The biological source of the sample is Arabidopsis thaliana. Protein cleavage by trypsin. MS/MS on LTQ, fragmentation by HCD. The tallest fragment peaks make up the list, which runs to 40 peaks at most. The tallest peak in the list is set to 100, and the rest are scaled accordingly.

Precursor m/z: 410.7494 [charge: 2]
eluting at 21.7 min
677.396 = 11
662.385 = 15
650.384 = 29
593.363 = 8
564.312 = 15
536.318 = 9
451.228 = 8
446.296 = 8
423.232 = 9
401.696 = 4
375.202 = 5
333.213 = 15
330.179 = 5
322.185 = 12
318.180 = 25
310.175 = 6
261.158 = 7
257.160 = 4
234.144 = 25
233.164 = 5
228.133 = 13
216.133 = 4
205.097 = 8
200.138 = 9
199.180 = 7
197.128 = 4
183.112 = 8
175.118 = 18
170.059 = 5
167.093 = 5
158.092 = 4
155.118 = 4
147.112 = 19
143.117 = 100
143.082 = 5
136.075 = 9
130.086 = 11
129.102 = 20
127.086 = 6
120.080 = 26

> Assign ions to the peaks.
143.117,a1
650.384,y6
120.080,Imm-F
234.144,y2
318.180,GFL internal
129.102,y1-H2O
147.112,y1
333.213,y3
228.133,b2
130.086,y1-NH3
200.138,a2
205.097,GF internal
593.363,y5
446.296,y4
261.158,FL internal
375.202,b3
233.164,FL-CO internal
216.133,y2-H2O

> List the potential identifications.
[Carbamidomethyl]-IGFLVSK
Assignment confidence: good, 90%
Alternative assignments: none

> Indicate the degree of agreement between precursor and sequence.
The calculated value is m/z 410.7500, and the resulting error is -1.5 ppm.

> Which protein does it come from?
Beta-D-xylosidase 4 (BXL4, Q9FLG1), residues 83 to 89; the same sequence is also encoded elsewhere (other genes: 1).

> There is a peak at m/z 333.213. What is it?
m/z 333.213, ion y3, the last 3 residues (VSK), charge 1+.

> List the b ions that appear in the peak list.
b2 and b3.